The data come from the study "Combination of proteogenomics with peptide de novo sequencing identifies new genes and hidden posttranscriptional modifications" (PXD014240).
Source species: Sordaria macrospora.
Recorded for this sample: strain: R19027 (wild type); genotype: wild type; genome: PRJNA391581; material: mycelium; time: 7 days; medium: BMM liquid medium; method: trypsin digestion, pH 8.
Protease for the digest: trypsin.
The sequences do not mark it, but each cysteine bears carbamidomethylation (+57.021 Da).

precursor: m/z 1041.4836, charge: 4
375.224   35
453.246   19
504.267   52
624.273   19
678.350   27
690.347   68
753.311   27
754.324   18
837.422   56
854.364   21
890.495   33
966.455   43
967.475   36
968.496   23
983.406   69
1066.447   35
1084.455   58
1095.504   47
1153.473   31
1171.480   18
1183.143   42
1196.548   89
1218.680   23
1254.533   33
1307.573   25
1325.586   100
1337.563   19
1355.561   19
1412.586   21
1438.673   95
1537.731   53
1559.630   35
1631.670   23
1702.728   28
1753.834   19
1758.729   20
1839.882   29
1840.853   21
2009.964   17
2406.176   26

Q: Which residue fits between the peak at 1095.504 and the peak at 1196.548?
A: The spacing comes out at 101.044. That corresponds to threonine (T), residue mass 101.048.

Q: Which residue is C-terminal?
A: Lysine (K).

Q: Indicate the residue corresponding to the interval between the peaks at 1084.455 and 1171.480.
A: The interval measures 87.025 and matches serine (S), residue mass 87.032.

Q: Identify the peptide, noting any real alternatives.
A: DATQHAETETSTTGEAAGPVAQGLSGSAVLETEEFWEDLK (confident)

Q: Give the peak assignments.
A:
y3	375.224
PVAQG internal	453.246
y4	504.267
b6	624.273
y5	690.347
b7	753.311
y6	837.422
b8	854.364
y7	966.455
b9	983.406
b10-H2O	1066.447
b10	1084.455
y8	1095.504
b11-H2O	1153.473
b11	1171.480
y9	1196.548
b12-H2O	1254.533
y10-H2O	1307.573
y10	1325.586
b13-H2O	1355.561
b14-H2O	1412.586
y11	1438.673
y12	1537.731
b15	1559.630
b18	1758.729
y16	1839.882
y18	2009.964

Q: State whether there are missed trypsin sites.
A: Missed sites: 0.

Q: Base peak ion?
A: Ion: y10. m/z: 1325.586. Corresponds to the last 10 residues (ETEEFWEDLK), charge 1+.

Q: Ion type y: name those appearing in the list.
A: y3, y4, y5, y6, y7, y8, y9, y10, y11, y12, y16 and y18.

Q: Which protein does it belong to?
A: Ubiquitin-like domain-containing protein (SMACR_02336, A0A8S8ZYD1), residues 203 to 242.